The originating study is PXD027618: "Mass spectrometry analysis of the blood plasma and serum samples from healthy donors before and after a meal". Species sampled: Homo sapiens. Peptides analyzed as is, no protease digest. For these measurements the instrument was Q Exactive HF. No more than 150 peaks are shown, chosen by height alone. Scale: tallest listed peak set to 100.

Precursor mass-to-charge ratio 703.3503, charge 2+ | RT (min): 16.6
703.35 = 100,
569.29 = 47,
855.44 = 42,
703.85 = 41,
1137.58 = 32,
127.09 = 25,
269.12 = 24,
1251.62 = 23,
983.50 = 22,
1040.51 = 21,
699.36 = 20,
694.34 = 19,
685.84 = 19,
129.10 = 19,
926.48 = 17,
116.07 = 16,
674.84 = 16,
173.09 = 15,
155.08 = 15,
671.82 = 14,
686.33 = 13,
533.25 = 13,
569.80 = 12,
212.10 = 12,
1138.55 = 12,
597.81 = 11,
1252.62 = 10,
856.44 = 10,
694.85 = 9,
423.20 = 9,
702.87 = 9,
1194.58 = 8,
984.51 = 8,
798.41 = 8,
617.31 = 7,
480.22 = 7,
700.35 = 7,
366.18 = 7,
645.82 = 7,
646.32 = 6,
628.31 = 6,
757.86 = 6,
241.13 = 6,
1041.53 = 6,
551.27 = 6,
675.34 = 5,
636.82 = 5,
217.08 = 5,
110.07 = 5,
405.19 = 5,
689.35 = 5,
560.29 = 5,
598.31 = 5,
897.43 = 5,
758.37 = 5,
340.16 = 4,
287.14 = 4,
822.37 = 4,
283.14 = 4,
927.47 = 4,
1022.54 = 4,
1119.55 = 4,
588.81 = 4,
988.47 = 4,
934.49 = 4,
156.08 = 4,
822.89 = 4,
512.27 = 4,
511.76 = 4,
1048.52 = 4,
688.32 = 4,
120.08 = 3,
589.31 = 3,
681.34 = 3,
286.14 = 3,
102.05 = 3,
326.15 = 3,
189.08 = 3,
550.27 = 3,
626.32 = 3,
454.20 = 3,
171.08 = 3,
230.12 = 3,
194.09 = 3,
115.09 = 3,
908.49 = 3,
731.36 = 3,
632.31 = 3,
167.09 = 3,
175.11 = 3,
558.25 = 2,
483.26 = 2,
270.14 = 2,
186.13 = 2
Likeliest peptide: GPGGPGGAGVARGGAGGGP
Estimated confidence: 0.99
Calculated monoisotopic mass: 1404.6858 Da
Mass error: +0.2 ppm
Share of listed intensity explained: 79%
Protein match: Neurogranin (NRGN, Q92686)
Residues: 57-75
Species: Homo sapiens
Precursor neutral mass: 1404.686 Da
Stretches of unproven order: none
Peak assignments:
116.07,y1
173.09,y2
230.12,y3
287.14,y4
628.31,y8
699.36,y9
798.41,y10
855.44,y11
926.48,y12
983.50,y13
1040.51,y14
1137.58,y15
569.29,y15 2+
1194.58,y16
597.81,y16 2+
1251.62,y17
626.32,y17 2+
674.84,y18 2+
155.08,b2
212.10,b3
269.12,b4
366.18,b5
423.20,b6
480.22,b7
551.27,b8
934.49,b12
1048.52,b14
1119.55,b15
560.29,b15 2+
588.81,b16 2+
617.31,b17 2+
645.82,b18 2+
512.27,y14-NH3 2+
194.09,b3-H2O
405.19,b6-H2O
533.25,b8-H2O
689.35,b10-H2O
636.82,b18-H2O 2+
127.09,a2
241.13,a4
694.34,precursor-H2O 2+
703.35,precursor 2+
283.14,internal-PGGA
340.16,internal-PGGAG
569.80,y15 2+ iso1
589.31,b16 2+ iso1
598.31,y16 2+ iso1
646.32,b18 2+ iso1
675.34,y18 2+ iso1
694.85,precursor-H2O 2+ iso1
703.85,precursor 2+ iso1
856.44,y11 iso1
927.47,y12 iso1
984.51,y13 iso1
1041.53,y14 iso1
1252.62,y17 iso1